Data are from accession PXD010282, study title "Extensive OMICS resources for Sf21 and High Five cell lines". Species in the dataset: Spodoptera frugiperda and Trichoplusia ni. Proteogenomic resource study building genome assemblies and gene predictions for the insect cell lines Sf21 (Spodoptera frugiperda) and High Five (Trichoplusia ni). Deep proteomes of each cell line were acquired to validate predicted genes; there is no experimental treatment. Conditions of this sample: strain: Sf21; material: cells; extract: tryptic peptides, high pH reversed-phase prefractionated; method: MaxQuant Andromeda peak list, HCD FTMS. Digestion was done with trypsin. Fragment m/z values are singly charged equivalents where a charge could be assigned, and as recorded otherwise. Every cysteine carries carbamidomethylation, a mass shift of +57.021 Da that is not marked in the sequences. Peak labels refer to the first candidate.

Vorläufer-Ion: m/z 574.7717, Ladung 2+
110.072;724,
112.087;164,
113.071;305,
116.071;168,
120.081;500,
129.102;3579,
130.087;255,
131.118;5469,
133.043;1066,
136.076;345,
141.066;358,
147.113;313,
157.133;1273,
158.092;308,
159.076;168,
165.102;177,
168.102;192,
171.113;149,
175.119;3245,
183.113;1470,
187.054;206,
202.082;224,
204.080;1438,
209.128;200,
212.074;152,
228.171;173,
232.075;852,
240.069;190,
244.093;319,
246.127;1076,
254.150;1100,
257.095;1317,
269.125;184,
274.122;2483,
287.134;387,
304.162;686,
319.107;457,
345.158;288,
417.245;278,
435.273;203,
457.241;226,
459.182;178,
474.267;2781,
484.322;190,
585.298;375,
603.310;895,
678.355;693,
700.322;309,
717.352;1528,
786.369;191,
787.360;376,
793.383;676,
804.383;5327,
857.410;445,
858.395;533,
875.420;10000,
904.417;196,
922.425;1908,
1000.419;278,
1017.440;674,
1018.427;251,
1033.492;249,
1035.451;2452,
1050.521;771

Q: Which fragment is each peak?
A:
175.119	y1
304.162	y2
417.245	y3
474.267	y4
603.310	y5
717.352	y6
804.383	y7
875.420	y8
1035.451	y9
274.122	b2
345.158	b3
158.092	y1-NH3
287.134	y2-NH3
457.241	y4-NH3
585.298	y5-H2O
700.322	y6-NH3
786.369	y7-H2O
787.360	y7-NH3
857.410	y8-H2O
858.395	y8-NH3
1017.440	y9-H2O
1018.427	y9-NH3
246.127	a2
141.066	internal AS-H2O
159.076	internal AS
171.113	internal GI
202.082	internal SN
204.080	internal CA-CO
232.075	internal CA
244.093	internal NE
319.107	internal CAS
112.087	immonium R-NH3
133.043	immonium C(cam)

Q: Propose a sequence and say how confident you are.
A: LCASNEGIER - 99%

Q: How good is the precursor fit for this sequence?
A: The mass error is -0.3 ppm, as the calculated m/z is 574.7719.

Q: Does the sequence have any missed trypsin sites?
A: No missed cleavages.

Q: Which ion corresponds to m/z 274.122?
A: The peak at m/z 274.122 is the ion b2, which here means the first 2 residues (LC), charge 1+.

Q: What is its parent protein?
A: pantothenate kinase (LOC118278819, A0A9R0E6E4, Spodoptera frugiperda), residues 391 to 400; it is shared, with other genes numbering 2.